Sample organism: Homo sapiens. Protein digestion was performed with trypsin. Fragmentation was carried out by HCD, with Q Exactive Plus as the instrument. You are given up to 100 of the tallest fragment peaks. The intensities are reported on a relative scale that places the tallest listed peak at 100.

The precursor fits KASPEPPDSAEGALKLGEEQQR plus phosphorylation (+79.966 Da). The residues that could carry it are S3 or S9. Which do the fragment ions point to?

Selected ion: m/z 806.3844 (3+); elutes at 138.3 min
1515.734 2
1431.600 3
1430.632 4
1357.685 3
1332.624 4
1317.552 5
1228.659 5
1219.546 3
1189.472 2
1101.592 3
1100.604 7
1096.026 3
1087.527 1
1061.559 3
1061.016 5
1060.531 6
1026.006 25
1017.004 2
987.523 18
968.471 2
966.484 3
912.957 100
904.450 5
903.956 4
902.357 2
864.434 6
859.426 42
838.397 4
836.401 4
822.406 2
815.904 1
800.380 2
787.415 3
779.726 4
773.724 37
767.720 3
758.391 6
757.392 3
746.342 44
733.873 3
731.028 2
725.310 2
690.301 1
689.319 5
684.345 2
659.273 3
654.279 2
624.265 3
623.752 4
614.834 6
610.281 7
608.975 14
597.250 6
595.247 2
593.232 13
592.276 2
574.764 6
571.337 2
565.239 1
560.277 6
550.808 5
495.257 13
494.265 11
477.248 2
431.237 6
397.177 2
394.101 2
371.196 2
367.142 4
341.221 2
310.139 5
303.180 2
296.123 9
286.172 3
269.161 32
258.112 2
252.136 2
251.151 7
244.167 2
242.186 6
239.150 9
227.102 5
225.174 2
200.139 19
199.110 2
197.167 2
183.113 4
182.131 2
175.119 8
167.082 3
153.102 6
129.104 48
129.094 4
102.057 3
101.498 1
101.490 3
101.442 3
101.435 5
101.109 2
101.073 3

The observation of b5+ at 593.232, y17++ at 912.957 and y19++ at 1026.006 is consistent with S3 and inconsistent with S9. The site of modification is S3; the peptide is KAS(ph)PEPPDSAEGALKLGEEQQR.

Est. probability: 99%
Ion assignments:
  912.96 y17++
  746.34 y6+
  859.43 y7+
  773.72 precursor-H3PO4+++
  269.16 b3-H3PO4+
  1026.01 y19++
  200.14 b2+
  987.52 y8+
  593.23 b5+
  495.26 b5-H3PO4+
  494.27 y8++
  175.12 y1+
  1100.60 y9+
  610.28 b13-H3PO4++
  560.28 y4+
  431.24 y3+
  614.83 y11++
  864.43 y16++
  758.39 y14++
  1060.53 y20-H3PO4++
  574.76 b12-H3PO4++
  242.19 LK internal
  597.25 PPDSAE internal
  310.14 PPD internal
  550.81 y9++
  1317.55 b13+
  227.10 PE internal
  904.45 y17-NH3++
  689.32 y5+
  1228.66 y11+
  367.14 b3+
  836.40 b16++
  903.96 y17-H2O++
  1430.63 b14+
  1332.62 b14-H3PO4+
  183.11 b2-NH3+
  623.75 b12++
  659.27 b13++
  787.42 b16-H3PO4++
  1219.55 b13-H3PO4+
  1096.03 y21-H3PO4++
  800.38 precursor-H2O+++
  182.13 b2-H2O+
  968.47 y18-H2O++
  902.36 b8+
  1189.47 b11+
  595.25 b11++
  303.18 y2+
  101.11 a1+
  1017.00 y19-H2O++
  394.10 S(ph)PE internal
  815.90 y15++
  565.24 a5+